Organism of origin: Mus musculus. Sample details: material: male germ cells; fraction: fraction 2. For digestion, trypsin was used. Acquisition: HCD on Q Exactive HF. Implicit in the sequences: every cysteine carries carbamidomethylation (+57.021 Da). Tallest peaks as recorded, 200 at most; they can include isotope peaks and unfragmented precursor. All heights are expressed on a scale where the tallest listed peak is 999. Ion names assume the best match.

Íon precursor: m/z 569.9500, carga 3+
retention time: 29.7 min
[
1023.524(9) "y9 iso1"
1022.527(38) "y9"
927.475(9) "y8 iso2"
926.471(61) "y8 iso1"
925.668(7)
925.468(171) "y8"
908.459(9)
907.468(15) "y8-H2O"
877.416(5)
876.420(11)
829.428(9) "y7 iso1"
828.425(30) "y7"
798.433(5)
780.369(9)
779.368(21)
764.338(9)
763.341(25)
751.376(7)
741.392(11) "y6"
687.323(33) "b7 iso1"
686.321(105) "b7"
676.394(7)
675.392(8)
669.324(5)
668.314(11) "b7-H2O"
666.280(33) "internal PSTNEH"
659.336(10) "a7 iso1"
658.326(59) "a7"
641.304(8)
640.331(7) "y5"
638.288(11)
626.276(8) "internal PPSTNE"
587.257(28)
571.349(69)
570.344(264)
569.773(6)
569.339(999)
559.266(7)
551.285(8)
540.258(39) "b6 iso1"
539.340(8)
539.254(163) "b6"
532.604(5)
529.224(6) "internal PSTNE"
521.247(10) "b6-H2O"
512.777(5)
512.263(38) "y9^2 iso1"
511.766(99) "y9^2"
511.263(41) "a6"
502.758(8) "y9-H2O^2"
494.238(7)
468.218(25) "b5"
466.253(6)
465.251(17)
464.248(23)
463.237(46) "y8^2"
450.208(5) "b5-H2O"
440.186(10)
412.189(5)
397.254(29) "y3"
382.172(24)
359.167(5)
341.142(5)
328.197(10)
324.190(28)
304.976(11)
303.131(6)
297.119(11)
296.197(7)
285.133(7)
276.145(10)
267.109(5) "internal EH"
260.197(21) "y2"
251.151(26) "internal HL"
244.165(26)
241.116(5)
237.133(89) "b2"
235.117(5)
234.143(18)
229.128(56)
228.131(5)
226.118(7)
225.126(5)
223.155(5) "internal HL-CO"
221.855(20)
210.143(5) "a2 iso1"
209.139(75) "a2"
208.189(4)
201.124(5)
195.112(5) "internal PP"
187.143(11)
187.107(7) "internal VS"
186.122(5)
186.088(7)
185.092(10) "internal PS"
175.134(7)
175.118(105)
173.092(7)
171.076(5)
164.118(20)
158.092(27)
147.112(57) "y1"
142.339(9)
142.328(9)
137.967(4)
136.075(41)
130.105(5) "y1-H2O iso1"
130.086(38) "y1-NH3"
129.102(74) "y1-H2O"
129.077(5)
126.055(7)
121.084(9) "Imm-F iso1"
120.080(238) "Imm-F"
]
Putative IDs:
1. HVSSGAFPPSTNEHLK (very strong)
Mods: none | Molecular formula: C75H114N22O24 | Error: -5.5 ppm | Bond coverage: 11 of 15 | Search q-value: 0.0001 | Protein's organism: Mus musculus | Observed mass: 1706.828 Da